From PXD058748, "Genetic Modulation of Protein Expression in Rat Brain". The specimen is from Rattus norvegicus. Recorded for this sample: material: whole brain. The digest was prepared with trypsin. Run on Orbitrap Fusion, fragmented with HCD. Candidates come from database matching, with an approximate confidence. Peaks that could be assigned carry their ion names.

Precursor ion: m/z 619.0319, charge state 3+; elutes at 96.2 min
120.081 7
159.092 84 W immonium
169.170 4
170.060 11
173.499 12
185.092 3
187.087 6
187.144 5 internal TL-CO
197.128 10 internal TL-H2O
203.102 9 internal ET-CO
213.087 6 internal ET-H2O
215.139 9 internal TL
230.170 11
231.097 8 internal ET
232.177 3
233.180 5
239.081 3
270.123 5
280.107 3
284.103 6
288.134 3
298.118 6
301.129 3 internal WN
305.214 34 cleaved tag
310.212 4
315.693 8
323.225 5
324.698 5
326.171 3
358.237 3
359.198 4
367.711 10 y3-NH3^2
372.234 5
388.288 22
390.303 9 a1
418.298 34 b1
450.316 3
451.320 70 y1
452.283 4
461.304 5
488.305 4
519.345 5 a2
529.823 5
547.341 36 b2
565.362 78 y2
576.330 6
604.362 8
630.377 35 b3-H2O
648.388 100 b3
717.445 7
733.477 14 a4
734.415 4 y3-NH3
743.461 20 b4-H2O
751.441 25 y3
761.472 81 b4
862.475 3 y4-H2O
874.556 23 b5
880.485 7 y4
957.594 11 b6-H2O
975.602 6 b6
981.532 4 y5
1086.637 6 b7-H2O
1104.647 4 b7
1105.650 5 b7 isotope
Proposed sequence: [+304.2071]-IETLLTEWNK[+304.2071], probability 99%
Elemental formula: C73[13C]14H141N15[15N]4O24 | Precursor error: -0.5 ppm | Explained intensity: 80% | Bonds covered: 9 of 9 | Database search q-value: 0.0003 | Observed mass: 1854.074 Da